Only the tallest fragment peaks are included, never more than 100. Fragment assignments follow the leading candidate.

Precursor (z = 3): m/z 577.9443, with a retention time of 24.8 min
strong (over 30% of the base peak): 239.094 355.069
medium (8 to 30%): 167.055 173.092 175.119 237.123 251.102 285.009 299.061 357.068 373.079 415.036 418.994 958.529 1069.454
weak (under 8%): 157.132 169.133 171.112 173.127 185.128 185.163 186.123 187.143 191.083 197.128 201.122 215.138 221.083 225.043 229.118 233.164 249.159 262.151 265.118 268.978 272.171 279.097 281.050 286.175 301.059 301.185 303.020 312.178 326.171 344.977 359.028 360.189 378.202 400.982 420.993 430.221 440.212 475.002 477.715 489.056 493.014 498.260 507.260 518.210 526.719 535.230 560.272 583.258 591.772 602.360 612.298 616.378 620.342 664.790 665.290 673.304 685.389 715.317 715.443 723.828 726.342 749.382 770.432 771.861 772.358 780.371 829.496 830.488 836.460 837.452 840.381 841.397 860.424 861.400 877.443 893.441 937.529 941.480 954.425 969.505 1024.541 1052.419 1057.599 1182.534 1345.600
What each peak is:
175.119  y1 +R
312.178  y2 +H
498.260  y3 +W
612.298  y4 +N
726.342  y5 +N
840.381  y6 +N
954.425  y7 +N
477.715  y7²⁺
1069.454  y8 +D
535.230  y8²⁺
1182.534  y9 +I
591.772  y9²⁺
1345.600  y10 +Y
673.304  y10²⁺
723.828  y11²⁺ +T
780.371  y12²⁺ +L
173.092  b2 +TA
286.175  b3 +L
1052.419  y8-NH3
526.719  y8-NH3²⁺
583.258  y9-NH3²⁺
664.790  y10-NH3²⁺
715.317  y11-NH3²⁺
771.861  y12-NH3²⁺
360.189  internal LTY-H2O
378.202  internal LTY
665.290  y10-NH3²⁺ isotope
772.358  y12-NH3²⁺ isotope
Interpretation: TALTYIDNNNNWHR 99%
Precursor error: -0.8 ppm; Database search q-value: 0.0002; Protein: Plasma membrane ATPase (LOC104244523, A0A1U7YHG3); Residues: 410-423; Precursor neutral mass: 1730.811 Da; Residues the ladder does not order: T1-A2
Probably co-isolated: DYQELM(+15.99)NVK (2+), giving b2 279.097, y4 507.260, y5 620.342, y6 749.382, y7 877.443

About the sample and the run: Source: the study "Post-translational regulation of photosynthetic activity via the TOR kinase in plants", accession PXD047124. Sample from Nicotiana benthamiana. The enzyme used for digestion was trypsin. Note that the data were acquired on Q Exactive with HCD fragmentation.